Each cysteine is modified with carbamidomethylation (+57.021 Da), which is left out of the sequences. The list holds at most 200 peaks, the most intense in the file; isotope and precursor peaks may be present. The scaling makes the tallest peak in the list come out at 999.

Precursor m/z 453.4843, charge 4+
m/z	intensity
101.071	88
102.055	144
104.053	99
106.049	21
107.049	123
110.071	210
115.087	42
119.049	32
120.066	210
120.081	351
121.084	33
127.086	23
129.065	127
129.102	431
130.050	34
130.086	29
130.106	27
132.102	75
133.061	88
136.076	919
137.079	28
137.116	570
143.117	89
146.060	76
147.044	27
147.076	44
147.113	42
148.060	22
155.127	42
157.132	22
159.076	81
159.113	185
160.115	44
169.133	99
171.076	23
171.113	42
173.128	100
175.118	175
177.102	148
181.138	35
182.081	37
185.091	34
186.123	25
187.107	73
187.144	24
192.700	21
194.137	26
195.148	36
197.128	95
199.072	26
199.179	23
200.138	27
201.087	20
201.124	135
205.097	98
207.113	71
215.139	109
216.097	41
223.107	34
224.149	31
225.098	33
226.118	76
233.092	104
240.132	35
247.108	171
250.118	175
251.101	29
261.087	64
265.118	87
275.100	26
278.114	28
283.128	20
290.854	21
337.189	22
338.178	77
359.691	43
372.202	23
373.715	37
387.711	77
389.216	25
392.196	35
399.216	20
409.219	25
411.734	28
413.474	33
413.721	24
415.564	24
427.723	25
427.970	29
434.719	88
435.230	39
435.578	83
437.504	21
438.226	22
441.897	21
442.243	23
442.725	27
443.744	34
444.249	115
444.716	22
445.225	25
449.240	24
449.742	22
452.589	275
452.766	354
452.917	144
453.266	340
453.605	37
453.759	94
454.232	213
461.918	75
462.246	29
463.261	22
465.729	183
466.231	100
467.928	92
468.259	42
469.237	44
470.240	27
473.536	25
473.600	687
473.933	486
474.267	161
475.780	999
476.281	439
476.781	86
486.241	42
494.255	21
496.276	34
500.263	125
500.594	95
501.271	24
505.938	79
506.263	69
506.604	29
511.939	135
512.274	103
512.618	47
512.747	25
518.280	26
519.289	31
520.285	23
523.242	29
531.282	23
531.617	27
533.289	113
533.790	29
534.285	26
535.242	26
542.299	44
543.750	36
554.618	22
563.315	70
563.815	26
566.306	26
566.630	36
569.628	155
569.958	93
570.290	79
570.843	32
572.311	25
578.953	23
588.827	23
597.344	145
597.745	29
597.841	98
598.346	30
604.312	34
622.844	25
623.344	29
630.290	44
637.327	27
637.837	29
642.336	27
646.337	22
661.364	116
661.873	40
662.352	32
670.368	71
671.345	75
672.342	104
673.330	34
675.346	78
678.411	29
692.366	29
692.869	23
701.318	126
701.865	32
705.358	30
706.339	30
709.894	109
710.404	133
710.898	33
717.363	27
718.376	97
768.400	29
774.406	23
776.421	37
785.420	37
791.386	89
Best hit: NYDPQKDKRFSGTVR
Estimated confidence: 99%
Modified residues: none
Formula: C78H123N25O25
Calculated mass: 1809.9122 Da
Error: -2.3 ppm
Matched intensity: 35%
Bond coverage: 10 of 14
Protein match: Large ribosomal subunit protein uL1 (RPL10A, P62906)
Residues: 40-54
Species: Homo sapiens
Order not shown by the fragments: R9-F10, S11-V14
Interpreted peaks:
mz,ion
175.118,y1
519.289,y5
411.734,y7^2
475.780,y8^2
533.289,y9^2
597.344,y10^2
661.364,y11^2
709.894,y12^2
473.600,y12^3
511.939,y13^3
566.306,y14^3
278.114,b2
588.827,y10-NH3^2
261.087,b2-NH3
486.241,b8-H2O^2
250.118,a2
604.312,prec^3
469.237,internal DPQK
101.071,imm Q
120.081,imm F
136.076,imm Y
121.084,imm F isotope
137.079,imm Y isotope
470.240,internal DPQK isotope
473.933,y12^3 isotope
474.267,y12^3 2nd isotope
476.281,y8^2 isotope
476.781,y8^2 2nd isotope
512.274,y13^3 isotope
533.790,y9^2 isotope
597.841,y10^2 isotope
598.346,y10^2 2nd isotope

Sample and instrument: Source species: Homo sapiens. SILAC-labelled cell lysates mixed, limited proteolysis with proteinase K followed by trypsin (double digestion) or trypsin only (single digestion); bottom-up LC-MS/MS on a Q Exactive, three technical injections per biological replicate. The proteins had been digested by trypsin. The method of fragmentation was HCD.